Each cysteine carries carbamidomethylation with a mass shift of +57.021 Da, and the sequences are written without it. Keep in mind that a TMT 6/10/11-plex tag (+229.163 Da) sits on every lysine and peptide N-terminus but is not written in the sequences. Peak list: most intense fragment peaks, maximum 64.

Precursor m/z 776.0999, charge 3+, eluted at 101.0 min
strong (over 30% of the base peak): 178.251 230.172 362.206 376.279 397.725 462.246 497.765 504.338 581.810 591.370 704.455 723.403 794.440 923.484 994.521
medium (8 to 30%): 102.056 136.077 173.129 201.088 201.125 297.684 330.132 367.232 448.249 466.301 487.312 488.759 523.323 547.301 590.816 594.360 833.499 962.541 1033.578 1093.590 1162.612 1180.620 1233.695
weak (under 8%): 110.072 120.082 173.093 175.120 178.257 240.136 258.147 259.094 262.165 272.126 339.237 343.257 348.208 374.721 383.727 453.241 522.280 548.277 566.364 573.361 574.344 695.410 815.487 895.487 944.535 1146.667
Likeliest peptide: HVGAEAEAVSIAEELSQK [0.99]
Backbone bonds with an ion: 17 of 17; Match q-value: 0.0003; From protein: DegV family protein (Dhaf_2801, B8FXA6); Taxon: Desulfitobacterium hafniense
Annotation: 376.279 y1 | 504.338 y2 | 591.370 y3 | 704.455 y4 | 833.499 y5 | 962.541 y6 | 1033.578 y7 | 1146.667 y8 | 1233.695 y9 | 367.232 b1 | 466.301 b2 | 523.323 b3 | 262.165 b3^2 | 594.360 b4 | 297.684 b4^2 | 723.403 b5 | 362.206 b5^2 | 794.440 b6 | 397.725 b6^2 | 923.484 b7 | 462.246 b7^2 | 994.521 b8 | 497.765 b8^2 | 1093.590 b9 | 547.301 b9^2 | 1180.620 b10 | 590.816 b10^2 | 487.312 y2-NH3 | 573.361 y3-H2O | 574.344 y3-NH3 | 815.487 y5-H2O | 944.535 y6-H2O | 453.241 b7-H2O^2 | 488.759 b8-H2O^2 | 1162.612 b10-H2O | 581.810 b10-H2O^2 | 339.237 a1 | 566.364 a4 | 695.410 a5 | 895.487 a7 | 173.093 AE-CO internal | 173.129 SI-CO internal | 201.088 AE internal | 201.125 SI internal | 240.136 AVS-H2O internal | 258.147 AVS internal | 259.094 EE internal | 272.126 AEA internal | 330.132 EAE internal | 102.056 imm. E | 110.072 imm. H | 230.172 whole tag

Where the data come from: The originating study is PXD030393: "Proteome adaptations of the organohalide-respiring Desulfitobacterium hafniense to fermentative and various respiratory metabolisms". Species: Desulfitobacterium hafniense DCB-2. The proteins had been digested by trypsin. The instrument was Orbitrap Fusion Lumos, and the fragmentation method was HCD.